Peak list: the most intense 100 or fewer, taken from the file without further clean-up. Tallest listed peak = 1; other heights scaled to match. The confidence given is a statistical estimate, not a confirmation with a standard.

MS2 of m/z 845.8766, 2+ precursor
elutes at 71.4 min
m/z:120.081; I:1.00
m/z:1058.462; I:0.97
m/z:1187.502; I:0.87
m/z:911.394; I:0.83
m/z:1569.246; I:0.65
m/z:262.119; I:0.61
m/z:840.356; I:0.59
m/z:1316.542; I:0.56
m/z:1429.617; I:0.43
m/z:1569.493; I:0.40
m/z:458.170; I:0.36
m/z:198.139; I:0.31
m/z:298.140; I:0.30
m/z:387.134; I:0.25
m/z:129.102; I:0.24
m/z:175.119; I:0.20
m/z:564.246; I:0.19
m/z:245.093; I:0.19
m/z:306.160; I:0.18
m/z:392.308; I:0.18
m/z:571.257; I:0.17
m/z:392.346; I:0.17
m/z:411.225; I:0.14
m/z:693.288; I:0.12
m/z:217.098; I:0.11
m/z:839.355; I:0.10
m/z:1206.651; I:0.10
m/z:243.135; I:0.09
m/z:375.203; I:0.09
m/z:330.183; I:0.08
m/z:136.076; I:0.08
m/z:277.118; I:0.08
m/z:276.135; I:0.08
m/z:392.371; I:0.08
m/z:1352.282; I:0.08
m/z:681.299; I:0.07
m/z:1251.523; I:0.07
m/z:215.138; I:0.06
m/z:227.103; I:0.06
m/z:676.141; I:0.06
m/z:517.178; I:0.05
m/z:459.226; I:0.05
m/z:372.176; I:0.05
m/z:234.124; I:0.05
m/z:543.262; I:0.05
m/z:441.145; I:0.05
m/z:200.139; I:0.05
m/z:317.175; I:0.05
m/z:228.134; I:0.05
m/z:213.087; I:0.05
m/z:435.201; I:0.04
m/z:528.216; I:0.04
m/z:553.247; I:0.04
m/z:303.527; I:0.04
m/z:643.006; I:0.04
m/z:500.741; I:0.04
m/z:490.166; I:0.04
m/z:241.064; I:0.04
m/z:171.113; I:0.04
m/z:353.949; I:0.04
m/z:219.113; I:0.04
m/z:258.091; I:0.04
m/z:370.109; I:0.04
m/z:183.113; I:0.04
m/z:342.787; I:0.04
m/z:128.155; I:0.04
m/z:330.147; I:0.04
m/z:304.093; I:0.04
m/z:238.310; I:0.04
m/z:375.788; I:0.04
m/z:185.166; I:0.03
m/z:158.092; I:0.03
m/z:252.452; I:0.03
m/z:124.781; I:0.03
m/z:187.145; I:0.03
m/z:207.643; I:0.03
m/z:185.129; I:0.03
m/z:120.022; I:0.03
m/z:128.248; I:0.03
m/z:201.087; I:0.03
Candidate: FNLEEFAFEEEMR (0.99)
Chemical formula: C76H107N17O25S | Backbone bonds with an ion: 11 of 12 | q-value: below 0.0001 | Protein match: C2H2-type domain-containing protein (A0A5K4F0M7) | Residues: 392-404 | Taxon: Schistosoma mansoni | Order taken from the database: F1-N2
Labelled peaks:
- immonium F, 120.081
- y(1)-NH3, 158.092
- y(1), 175.119
- int. NL-CO, 200.139
- int. LE-CO, 215.138
- int. FA, 219.113
- int. NL, 228.134
- a(2), 234.124
- int. LE, 243.135
- b(2)-NH3, 245.093
- b(2), 262.119
- int. EF, 277.118
- y(2), 306.160
- int. LEE, 372.176
- b(3), 375.203
- y(3), 435.201
- y(4), 564.246
- y(5), 693.288
- y(6), 840.356
- y(7), 911.394
- y(8), 1058.462
- y(9), 1187.502
- y(10), 1316.542

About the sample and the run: In terms of species, the sample is from Schistosoma mansoni. The proteins had been digested by trypsin.